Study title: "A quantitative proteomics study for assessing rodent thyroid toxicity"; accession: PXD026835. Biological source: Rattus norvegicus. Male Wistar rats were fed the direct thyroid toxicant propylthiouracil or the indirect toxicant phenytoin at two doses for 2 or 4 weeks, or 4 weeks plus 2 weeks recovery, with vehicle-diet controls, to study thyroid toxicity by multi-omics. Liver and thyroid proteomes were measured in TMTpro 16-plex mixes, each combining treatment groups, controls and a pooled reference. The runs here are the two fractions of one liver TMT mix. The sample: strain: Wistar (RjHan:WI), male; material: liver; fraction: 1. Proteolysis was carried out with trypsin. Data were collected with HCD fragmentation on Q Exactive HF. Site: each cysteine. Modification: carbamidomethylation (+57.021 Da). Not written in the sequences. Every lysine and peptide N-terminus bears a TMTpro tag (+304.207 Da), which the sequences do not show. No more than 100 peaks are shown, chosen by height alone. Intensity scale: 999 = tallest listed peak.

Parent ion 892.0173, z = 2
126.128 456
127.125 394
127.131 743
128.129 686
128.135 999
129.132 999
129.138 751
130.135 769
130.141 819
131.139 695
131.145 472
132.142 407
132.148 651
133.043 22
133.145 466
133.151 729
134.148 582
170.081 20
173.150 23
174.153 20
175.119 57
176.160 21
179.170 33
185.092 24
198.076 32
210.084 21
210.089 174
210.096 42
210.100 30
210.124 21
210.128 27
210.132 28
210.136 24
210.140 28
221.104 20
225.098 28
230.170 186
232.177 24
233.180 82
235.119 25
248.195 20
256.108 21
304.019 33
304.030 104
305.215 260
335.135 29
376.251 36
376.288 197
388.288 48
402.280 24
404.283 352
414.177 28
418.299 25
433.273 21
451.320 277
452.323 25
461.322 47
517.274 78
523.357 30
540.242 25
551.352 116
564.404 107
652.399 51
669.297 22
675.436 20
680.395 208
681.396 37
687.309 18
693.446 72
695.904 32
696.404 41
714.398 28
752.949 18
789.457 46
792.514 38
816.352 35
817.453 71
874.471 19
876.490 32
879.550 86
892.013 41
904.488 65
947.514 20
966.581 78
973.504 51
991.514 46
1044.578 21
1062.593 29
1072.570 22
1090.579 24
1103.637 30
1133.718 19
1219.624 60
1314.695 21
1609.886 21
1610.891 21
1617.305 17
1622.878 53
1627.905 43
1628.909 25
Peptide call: VFEHSSVELK, 99%
Elemental formula: C69[13C]14H133N15[15N]4O23
Monoisotopic mass: 1782.0173 Da
Precursor mass error: +1.6 ppm
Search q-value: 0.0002
Protein: S-formylglutathione hydrolase (Esd, B0BNE5)
Position in protein: 18-27
Taxon: Rattus norvegicus
Precursor neutral mass: 1782.020 Da
Labelled peaks: y1 451.320, y2 564.404, y3 693.446, y4 792.514, y5 879.550, y6 966.581, y7 1103.637, b1 404.283, b2 551.352, b3 680.395, b4 817.453, b5 904.488, b6 991.514, b7 1090.579, b8 1219.624, y3-H2O 675.436, b6-H2O 973.504, b7-H2O 1072.570, b9-H2O 1314.695, a1 376.288, a2 523.357, a3 652.399, a4 789.457, a5 876.490, a7 1062.593, p++ 892.013, internal HS 225.098, internal FEH 414.177, whole tag 305.215, reporter 126.128, reporter 127.125, reporter 127.131, reporter 128.129, reporter 128.135, reporter 129.132, reporter 129.138, reporter 130.135, reporter 130.141, reporter 131.139, reporter 131.145, reporter 132.142, reporter 132.148, reporter 133.145, reporter 133.151, reporter 134.148, y1 isotope 452.323, b3 isotope 681.396